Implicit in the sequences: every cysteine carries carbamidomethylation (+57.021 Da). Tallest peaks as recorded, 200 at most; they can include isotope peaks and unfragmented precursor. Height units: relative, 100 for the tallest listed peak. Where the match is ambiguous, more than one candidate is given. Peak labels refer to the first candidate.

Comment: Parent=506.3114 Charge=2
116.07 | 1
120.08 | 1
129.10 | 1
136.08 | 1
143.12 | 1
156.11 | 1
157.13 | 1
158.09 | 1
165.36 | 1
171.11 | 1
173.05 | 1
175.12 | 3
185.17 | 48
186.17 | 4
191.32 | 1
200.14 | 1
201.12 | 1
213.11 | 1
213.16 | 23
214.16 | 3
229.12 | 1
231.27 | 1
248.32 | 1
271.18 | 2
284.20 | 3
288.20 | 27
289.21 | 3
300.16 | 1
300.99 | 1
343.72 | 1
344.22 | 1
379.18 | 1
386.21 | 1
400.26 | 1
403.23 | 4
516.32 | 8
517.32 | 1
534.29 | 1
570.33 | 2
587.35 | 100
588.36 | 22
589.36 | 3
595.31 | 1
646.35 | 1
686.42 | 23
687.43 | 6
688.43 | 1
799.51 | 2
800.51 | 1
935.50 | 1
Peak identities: 175.12 (y1); 288.20 (y2); 403.23 (y3); 516.32 (y4); 587.35 (y5); 686.42 (y6); 343.72 (y6²⁺); 799.51 (y7); 400.26 (y7²⁺); 158.09 (y1-NH3); 271.18 (y2-NH3); 386.21 (y3-NH3); 570.33 (y5-NH3); 143.12 (int. VA-CO); 171.11 (int. VA); 185.17 (int. LV-CO); 201.12 (int. LD-CO); 213.16 (int. LV); 229.12 (int. LD); 284.20 (int. LVA); 300.16 (int. ALD); 186.17 (int. LV-CO iso1); 214.16 (int. LV iso1); 289.21 (y2 iso1); 344.22 (y6²⁺ iso1); 517.32 (y4 iso1); 588.36 (y5 iso1); 589.36 (y5 iso2); 687.43 (y6 iso1); 688.43 (y6 iso2); 800.51 (y7 iso1)
Best match: (+42.01)-GLLVALDIR
Posterior probability: 90%
Molecular formula: C46H82N12O13
Calculated monoisotopic mass: 1010.6124 Da
Mass error: -4.1 ppm
Bonds covered: 7 of 8
Neutral mass: 1010.608 Da
Stretches of unproven order: G1-L2

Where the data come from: The sample is from Homo sapiens. The peptide ions were fragmented by HCD.